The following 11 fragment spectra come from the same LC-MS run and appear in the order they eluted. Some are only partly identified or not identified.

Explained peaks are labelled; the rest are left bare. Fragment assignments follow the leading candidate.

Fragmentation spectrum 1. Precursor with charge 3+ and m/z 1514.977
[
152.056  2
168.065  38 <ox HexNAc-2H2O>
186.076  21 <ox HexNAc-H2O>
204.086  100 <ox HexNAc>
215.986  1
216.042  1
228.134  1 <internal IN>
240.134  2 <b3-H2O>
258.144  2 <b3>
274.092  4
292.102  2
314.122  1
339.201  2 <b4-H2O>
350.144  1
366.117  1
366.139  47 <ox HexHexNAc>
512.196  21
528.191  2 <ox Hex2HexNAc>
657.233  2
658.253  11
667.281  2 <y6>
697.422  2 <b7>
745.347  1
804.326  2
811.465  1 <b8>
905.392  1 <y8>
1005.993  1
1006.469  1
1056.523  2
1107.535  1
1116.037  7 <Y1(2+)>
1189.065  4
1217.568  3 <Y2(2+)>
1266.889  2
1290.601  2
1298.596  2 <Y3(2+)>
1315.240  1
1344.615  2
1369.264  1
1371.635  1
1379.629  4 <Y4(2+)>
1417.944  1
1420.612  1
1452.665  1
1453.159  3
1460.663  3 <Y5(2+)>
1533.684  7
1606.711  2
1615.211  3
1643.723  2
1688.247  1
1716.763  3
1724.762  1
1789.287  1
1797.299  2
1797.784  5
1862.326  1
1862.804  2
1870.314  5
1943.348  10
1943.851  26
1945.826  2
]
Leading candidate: VASVININPNTTHSTGSC(+57.02)R with an N-glycan of about 2515 Da, composition not settled
Estimated probability: 0.90

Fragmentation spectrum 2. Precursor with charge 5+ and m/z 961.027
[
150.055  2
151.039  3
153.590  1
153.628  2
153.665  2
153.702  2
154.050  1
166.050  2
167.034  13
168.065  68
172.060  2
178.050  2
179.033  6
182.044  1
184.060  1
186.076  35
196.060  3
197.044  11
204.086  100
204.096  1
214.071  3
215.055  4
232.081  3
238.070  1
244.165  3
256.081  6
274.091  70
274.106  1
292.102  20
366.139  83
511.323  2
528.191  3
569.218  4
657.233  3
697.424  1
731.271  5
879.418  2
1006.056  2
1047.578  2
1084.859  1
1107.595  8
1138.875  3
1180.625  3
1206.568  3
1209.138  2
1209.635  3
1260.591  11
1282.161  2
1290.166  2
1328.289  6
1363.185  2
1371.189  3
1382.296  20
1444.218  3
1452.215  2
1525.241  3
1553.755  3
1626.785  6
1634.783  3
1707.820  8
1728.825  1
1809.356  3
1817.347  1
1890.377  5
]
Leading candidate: no confident match

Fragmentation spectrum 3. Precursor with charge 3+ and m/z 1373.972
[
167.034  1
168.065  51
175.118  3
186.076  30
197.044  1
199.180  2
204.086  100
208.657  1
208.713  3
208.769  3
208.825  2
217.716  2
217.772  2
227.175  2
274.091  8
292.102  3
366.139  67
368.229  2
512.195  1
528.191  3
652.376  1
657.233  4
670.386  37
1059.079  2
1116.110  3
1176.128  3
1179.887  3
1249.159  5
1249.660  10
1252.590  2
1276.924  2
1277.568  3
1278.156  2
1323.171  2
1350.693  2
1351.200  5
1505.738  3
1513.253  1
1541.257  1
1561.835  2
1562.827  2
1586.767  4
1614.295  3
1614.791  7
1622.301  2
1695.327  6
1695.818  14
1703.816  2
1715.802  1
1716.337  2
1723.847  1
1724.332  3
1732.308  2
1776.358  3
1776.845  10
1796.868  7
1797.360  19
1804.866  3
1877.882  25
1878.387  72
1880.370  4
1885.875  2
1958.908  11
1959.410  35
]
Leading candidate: no confident match

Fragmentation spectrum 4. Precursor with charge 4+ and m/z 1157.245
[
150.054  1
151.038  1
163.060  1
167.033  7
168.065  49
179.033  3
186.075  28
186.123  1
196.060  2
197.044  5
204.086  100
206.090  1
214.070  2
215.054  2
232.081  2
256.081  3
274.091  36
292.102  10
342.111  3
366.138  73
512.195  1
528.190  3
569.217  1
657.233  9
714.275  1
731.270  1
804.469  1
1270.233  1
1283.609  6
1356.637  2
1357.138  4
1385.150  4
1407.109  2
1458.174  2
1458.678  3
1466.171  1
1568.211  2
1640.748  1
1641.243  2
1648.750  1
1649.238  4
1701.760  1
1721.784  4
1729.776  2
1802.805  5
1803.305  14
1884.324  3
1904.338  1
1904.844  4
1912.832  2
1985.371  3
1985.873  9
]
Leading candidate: none found

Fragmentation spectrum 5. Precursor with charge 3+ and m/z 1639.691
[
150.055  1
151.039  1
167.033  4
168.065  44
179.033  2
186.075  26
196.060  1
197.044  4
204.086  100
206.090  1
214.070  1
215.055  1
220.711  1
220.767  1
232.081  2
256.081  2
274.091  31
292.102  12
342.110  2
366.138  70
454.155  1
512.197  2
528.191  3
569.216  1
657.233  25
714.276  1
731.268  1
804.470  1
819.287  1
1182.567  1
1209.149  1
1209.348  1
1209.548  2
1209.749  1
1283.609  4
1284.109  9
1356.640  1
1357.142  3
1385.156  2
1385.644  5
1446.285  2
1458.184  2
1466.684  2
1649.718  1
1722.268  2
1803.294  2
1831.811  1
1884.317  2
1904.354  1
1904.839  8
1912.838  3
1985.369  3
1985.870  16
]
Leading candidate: unidentified

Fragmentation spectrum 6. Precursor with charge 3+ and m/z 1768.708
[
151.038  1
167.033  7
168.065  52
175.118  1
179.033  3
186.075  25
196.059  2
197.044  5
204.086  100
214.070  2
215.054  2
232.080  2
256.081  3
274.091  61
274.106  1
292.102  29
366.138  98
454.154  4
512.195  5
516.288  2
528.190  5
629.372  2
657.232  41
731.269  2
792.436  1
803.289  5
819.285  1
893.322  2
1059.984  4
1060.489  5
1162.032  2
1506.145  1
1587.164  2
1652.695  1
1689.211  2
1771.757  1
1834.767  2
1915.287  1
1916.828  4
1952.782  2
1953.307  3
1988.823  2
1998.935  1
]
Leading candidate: unknown

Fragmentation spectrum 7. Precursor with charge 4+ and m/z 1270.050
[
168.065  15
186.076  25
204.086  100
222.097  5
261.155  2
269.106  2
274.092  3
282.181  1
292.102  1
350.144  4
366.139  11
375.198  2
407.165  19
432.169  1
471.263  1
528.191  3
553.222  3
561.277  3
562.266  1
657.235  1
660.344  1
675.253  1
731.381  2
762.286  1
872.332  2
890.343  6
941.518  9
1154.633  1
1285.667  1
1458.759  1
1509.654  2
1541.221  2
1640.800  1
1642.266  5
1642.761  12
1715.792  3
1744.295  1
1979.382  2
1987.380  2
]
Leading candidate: none found

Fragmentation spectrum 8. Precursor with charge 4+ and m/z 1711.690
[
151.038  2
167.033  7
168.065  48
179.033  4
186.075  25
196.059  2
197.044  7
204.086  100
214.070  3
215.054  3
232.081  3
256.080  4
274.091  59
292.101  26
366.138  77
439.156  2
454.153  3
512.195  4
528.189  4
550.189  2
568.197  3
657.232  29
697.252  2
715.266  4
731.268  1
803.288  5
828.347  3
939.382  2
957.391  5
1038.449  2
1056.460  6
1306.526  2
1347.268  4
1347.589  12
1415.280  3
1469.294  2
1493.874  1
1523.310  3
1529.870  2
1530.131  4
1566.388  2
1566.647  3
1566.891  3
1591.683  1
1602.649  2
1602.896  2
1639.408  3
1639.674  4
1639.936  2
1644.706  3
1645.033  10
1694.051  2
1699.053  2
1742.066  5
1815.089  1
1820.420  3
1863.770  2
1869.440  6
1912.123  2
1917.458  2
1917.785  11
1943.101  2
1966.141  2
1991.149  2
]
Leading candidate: unknown

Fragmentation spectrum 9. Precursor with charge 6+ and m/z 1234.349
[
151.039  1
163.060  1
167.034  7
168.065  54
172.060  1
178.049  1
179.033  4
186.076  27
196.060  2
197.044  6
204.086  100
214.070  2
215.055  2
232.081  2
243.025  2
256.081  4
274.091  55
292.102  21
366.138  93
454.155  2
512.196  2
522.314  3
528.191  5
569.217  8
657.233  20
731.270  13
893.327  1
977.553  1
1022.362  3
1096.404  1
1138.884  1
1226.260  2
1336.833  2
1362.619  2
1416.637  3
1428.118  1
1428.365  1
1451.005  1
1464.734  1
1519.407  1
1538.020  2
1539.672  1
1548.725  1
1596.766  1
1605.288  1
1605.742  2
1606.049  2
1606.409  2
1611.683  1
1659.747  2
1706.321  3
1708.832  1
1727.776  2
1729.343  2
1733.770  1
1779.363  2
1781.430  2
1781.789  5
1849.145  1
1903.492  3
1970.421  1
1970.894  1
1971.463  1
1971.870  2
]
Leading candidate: unassigned

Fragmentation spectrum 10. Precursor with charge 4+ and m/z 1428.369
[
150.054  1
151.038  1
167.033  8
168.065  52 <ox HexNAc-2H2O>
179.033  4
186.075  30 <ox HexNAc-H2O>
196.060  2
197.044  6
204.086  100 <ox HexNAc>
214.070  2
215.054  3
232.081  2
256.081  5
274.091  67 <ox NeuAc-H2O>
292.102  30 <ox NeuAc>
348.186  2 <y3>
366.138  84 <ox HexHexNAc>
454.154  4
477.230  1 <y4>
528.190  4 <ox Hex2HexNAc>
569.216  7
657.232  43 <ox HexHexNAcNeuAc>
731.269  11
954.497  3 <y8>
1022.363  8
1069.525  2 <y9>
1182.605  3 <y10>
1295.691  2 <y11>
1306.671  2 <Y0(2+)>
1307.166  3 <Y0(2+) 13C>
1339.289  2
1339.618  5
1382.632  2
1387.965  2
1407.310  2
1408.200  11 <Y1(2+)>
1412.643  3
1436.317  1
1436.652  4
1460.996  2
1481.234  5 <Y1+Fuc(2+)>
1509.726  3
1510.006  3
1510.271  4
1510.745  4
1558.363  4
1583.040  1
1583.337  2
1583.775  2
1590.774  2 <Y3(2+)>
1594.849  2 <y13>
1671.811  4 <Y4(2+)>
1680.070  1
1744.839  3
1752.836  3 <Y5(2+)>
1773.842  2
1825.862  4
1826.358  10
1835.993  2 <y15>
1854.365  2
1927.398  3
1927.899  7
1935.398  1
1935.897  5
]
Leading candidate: AFENVTDLQWLILDHNLLENSK with an N-glycan of about 3098 Da, composition not settled
Estimated probability: 0.90

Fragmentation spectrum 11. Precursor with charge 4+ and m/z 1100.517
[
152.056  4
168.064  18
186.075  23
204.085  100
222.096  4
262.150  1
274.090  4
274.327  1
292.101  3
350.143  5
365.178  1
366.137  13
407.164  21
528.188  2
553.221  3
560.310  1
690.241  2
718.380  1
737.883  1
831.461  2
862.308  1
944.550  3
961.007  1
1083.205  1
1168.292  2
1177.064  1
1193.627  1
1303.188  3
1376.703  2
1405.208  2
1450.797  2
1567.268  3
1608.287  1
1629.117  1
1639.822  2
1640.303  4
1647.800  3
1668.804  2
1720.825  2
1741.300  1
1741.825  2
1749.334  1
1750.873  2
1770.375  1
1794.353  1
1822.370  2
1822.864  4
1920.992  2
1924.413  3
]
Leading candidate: unassigned

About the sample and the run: The digestion used trypsin. Fragmented using HCD.